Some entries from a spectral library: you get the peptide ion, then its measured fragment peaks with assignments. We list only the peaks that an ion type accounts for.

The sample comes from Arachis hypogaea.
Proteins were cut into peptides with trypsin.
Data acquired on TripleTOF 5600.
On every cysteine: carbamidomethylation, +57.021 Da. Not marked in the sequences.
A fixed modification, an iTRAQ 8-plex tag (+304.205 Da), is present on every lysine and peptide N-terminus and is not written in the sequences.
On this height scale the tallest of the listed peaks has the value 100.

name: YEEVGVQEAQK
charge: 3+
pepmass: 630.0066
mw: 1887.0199
ions:
  136.0758: 15  # imm Y
  305.2105: 21  # cleaved tag
  440.2754: 18  # a1
  451.3155: 69  # y1
  468.2792: 30  # b1
  561.3656: 10  # y2-H2O
  562.3525: 37  # y2-NH3
  579.3697: 21  # y2
  597.3169: 29  # b2
  650.4133: 25  # y3
  698.3589: 12  # a3
  726.3550: 100  # b3
  779.4429: 18  # y4
  797.4246: 14  # a4
  825.4243: 28  # b4
  882.4508: 10  # b5
  889.4978: 11  # y5-H2O
  890.4662: 10  # y5-NH3
  981.5129: 12  # b6
Conf.: almost certain

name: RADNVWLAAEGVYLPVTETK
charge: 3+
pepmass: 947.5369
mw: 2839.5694
ions:
  136.0757: 28  # imm Y
  159.0919: 50  # imm W
  305.2138: 19  # cleaved tag
  451.3158: 53  # y1
  552.3600: 31  # y2
  744.3865: 37  # b11^2+
  761.4218: 23  # b4
  782.4521: 26  # y4
  832.4868: 25  # a5
  860.4872: 50  # b5
  875.4481: 19  # b13^2+
  881.5262: 18  # y5
  978.5781: 100  # y6
  1046.5713: 94  # b6
  1159.6539: 85  # b7
  1230.6913: 85  # b8
  1254.7354: 27  # y8
  1301.7068: 30  # b9
  1430.7723: 45  # b10
  1487.7804: 27  # b11
  1586.8425: 29  # b12
Conf.: almost certain

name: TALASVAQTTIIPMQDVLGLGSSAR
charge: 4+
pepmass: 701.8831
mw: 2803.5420
ions:
  158.0913: 15  # y1-NH3
  171.1138: 16  # int. VA
  175.1205: 36  # y1
  200.1018: 13  # int. AQ
  357.1602: 24  # int. PMQ
  406.2585: 28  # b1
  472.1856: 82  # int. PMQD
  477.2436: 100  # y5
  477.2929: 73  # b2
  590.3750: 73  # b3
  647.3582: 94  # y7
  661.4166: 40  # b4
  730.4446: 47  # b5-H2O
  743.4091: 13  # y8-NH3
  748.4402: 60  # b5
  760.4216: 75  # y8
  829.5091: 19  # b6-H2O
  847.5104: 33  # b6
  859.5043: 21  # y9
  918.5582: 20  # b7
  974.5164: 20  # y10
  1230.7018: 14  # b10-H2O
  1330.6840: 32  # y13
Conf.: almost certain

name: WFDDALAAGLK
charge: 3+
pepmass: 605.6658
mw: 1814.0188
ions:
  305.2126: 20  # cleaved tag
  378.1322: 9  # int. FDD
  451.3150: 100  # y1
  463.2902: 9  # a1
  491.2881: 16  # b1
  564.4028: 38  # y2
  621.4299: 34  # y3
  638.3589: 11  # b2
  692.4687: 11  # y4
  763.4951: 11  # y5
  868.4203: 31  # b4
  911.4508: 7  # a5
  939.4506: 88  # b5
  1052.5172: 28  # b6
  1123.5891: 5  # b7
  1251.6403: 5  # b9
Conf.: almost certain